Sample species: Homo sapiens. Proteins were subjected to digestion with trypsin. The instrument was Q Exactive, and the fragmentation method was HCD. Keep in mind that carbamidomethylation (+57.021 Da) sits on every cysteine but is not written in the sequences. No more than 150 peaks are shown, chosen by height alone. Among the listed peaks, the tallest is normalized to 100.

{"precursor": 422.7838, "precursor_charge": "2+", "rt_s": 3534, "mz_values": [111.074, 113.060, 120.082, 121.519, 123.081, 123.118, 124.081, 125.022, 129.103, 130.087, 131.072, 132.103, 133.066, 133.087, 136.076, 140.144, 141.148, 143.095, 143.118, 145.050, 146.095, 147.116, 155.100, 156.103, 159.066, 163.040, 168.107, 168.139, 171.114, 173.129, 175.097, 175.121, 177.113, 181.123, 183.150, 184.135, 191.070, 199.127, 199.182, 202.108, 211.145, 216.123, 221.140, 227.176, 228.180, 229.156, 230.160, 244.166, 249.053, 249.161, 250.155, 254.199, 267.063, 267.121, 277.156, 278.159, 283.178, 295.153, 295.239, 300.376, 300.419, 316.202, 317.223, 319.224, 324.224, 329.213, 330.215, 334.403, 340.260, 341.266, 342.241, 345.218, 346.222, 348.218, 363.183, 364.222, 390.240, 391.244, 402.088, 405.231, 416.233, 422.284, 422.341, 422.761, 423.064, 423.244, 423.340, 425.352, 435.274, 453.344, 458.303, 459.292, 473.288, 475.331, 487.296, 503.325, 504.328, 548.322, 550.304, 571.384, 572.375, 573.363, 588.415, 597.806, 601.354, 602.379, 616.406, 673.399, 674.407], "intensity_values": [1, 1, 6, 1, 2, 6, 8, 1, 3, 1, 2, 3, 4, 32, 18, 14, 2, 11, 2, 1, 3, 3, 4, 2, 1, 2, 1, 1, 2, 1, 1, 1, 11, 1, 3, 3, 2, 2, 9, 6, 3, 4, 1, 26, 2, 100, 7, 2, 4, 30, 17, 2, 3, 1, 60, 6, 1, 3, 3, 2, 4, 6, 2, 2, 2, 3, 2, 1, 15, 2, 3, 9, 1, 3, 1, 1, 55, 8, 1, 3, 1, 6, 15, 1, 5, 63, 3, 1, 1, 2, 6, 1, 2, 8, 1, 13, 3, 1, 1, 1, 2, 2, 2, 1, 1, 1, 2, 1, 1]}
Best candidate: LYILLPL (0.90)
Chemical formula: C44H73N7O9
Monoisotopic mass: 843.5470 Da
Error: +7.2 ppm
Intensity explained: 51%
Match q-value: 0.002
Fragment annotation:
mz,ion
132.103,y1
136.076,Y immonium
199.182,internal IL-CO
211.145,y2-H2O
227.176,internal IL
228.180,internal IL isotope
229.156,y2
230.160,y2 isotope
249.161,a2
277.156,b2
278.159,b2 isotope
340.260,internal ILL
341.266,internal ILL isotope
342.241,y3
390.240,b3
391.244,b3 isotope
475.331,a4
503.325,b4
504.328,b4 isotope
588.415,a5
616.406,b5